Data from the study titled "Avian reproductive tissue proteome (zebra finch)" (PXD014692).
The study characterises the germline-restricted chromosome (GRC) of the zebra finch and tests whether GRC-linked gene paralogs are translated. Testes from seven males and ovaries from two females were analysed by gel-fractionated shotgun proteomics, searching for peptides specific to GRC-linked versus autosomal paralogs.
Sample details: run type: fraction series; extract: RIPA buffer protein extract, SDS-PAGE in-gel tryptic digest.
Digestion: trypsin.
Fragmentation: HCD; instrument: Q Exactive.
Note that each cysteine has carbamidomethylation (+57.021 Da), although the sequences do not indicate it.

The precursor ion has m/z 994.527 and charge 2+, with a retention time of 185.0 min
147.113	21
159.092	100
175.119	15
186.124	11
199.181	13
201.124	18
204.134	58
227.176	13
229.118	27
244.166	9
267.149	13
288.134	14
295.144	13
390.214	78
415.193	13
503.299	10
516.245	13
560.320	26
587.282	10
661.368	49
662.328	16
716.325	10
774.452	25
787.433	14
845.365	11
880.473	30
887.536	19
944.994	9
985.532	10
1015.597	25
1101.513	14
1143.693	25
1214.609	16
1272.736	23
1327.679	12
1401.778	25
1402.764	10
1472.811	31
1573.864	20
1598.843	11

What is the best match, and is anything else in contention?
VQ[Deamidated]WTAEEKQLITGLWGK
ID confidence: 0.99

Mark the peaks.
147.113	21 y(1)
159.092	100 W immonium
175.119	15 unknown
186.124	11 y(2)-H2O
199.181	13 int(LI-CO)
201.124	18 a(2)
204.134	58 y(2)
227.176	13 int(LI)
229.118	27 b(2)
244.166	9 unknown
267.149	13 unknown
288.134	14 int(WT)
295.144	13 unknown
390.214	78 y(3)
415.193	13 unknown
503.299	10 y(4)
516.245	13 b(4)
560.320	26 y(5)
587.282	10 b(5)
661.368	49 y(6)
662.328	16 unknown
716.325	10 b(6)
774.452	25 y(7)
787.433	14 y(14)++
845.365	11 b(7)
880.473	30 y(15)++
887.536	19 y(8)
944.994	9 y(16)++
985.532	10 parent-H2O++
1015.597	25 y(9)
1101.513	14 b(9)
1143.693	25 y(10)
1214.609	16 b(10)
1272.736	23 y(11)
1327.679	12 b(11)
1401.778	25 y(12)
1402.764	10 unknown
1472.811	31 y(13)
1573.864	20 y(14)
1598.843	11 b(14)